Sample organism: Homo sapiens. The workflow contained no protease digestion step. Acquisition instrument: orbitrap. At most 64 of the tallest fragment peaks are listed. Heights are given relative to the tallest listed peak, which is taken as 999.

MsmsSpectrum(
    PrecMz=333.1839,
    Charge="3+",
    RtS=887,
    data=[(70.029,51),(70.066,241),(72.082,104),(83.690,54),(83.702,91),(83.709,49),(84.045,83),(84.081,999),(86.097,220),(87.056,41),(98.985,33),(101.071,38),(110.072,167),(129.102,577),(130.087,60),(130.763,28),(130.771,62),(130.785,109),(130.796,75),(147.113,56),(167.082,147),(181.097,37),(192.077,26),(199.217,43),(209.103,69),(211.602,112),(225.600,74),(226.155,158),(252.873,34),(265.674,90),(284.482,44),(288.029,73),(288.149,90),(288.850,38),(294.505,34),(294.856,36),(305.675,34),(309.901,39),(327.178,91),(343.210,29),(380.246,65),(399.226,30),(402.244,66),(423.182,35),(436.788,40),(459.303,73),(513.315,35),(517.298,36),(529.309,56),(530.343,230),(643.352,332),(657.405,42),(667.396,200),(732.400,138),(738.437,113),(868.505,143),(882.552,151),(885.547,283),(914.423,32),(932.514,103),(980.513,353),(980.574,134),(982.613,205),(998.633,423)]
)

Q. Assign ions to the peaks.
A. 72.082: immonium V, 84.045: immonium Q-NH3, 84.081: immonium K-NH3, 101.071: a1, 110.072: immonium H, 129.102: y1-H2O, 130.087: y1-NH3, 147.113: y1, 225.600: b4-H2O²⁺, 265.674: y5²⁺, 327.178: prec-H2O³⁺, 343.210: y3-NH3, 459.303: y4, 513.315: y5-NH3, 530.343: y5, 667.396: y6, 738.437: y7

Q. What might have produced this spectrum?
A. QMAHAVRGK, almost certain

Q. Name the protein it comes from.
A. Putative Polycomb group protein ASXL2 (ASXL2, Q76L83), residues 1272 to 1280.

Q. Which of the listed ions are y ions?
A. y1, y4, y5, y6 and y7.

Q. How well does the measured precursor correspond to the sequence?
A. The deviation from the calculated m/z of 333.1835 is +1.2 ppm.

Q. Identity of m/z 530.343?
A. Ion: y5. m/z: 530.343. Corresponds to the last 5 residues (AVRGK), charge 1+.